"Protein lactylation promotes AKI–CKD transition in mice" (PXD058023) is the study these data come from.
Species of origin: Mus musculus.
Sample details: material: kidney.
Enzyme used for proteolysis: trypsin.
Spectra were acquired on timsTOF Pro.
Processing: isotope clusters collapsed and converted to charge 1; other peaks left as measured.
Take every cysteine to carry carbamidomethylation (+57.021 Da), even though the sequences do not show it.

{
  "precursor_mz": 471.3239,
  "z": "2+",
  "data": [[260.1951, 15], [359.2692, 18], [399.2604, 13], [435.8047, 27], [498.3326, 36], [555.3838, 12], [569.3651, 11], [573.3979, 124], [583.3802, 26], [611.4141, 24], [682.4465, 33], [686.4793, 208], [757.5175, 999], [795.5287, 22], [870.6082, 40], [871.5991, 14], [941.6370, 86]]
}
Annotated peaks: 757.5175 = y6 | 686.4793 = y5 | 573.3979 = y4 | 941.6370 = parent | 870.6082 = y7 | 682.4465 = b6 | 435.8047 = y7++ | 583.3802 = b5 | 795.5287 = b7 | 359.2692 = y3 | 260.1951 = y2 | 399.2604 = internal ALK[+86.0368] | 555.3838 = y4-H2O
Shortlist:
#1 ALALK[+86.0368]VLK (0.90)
PTMs: hydroxyisobutyrylation on K5
Elemental formula: C45H84N10O11
Calculated mass: 940.6321 Da
Error: +1.2 ppm
Backbone bonds with an ion: 7 of 7
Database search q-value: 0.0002
Source protein: CLIP-associating protein 2 (Clasp2, Q8BRT1)
Location: 1112-1119
Order not fixed by the main ion series: none